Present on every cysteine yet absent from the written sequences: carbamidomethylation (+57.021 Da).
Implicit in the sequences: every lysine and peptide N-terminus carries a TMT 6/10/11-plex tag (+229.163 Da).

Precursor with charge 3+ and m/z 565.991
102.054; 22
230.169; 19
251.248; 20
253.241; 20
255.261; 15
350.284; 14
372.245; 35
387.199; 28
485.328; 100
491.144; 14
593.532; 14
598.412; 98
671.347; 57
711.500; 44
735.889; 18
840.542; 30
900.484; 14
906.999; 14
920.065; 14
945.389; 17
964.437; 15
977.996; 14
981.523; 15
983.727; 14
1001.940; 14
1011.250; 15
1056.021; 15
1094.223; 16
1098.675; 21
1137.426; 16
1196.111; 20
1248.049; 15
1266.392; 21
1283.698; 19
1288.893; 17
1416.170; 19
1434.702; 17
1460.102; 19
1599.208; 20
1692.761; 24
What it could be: {"AALILENAGINPDR": 0.99}
Mods: only the fixed ones | Formula: C71[13C]4H127N20[15N]O23 | Explained intensity: 45% | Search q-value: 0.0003 | From protein: RRM domain-containing protein (MGAL_10B062529, A0A8B6EXY4) | Protein positions: 407-420 | Protein's organism: Mytilus galloprovincialis
Explained peaks:
102.054; 22 = Imm-E
230.169; 19 = intact tag
251.248; 20 = ?
253.241; 20 = ?
255.261; 15 = ?
350.284; 14 = ?
372.245; 35 = b2
387.199; 28 = y3
485.328; 100 = b3
491.144; 14 = ?
593.532; 14 = ?
598.412; 98 = b4
671.347; 57 = y6
711.500; 44 = b5
735.889; 18 = ?
840.542; 30 = b6
900.484; 14 = ?
906.999; 14 = ?
920.065; 14 = ?
945.389; 17 = ?
964.437; 15 = ?
977.996; 14 = ?
981.523; 15 = ?
983.727; 14 = ?
1001.940; 14 = ?
1011.250; 15 = ?
1056.021; 15 = ?
1094.223; 16 = ?
1098.675; 21 = ?
1137.426; 16 = ?
1196.111; 20 = ?
1248.049; 15 = ?
1266.392; 21 = ?
1283.698; 19 = ?
1288.893; 17 = ?
1416.170; 19 = ?
1434.702; 17 = ?
1460.102; 19 = ?
1599.208; 20 = ?
1692.761; 24 = ?

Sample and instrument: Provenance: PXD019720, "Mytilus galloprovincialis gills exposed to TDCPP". Organism(s): Mytilus galloprovincialis. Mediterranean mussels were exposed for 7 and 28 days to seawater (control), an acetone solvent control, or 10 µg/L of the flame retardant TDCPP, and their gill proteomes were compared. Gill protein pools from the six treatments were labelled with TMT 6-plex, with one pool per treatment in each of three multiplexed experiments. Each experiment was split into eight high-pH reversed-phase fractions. Experimental condition: run type: fraction series; material: gills; mixed conditions: control, solvent control (acetone) and TDCPP 10 µg/L at 7 and 28 days; extract: high pH reversed-phase peptide fraction; fraction: fraction 5. Protein cleavage by trypsin. MS/MS acquired on LTQ Orbitrap Elite.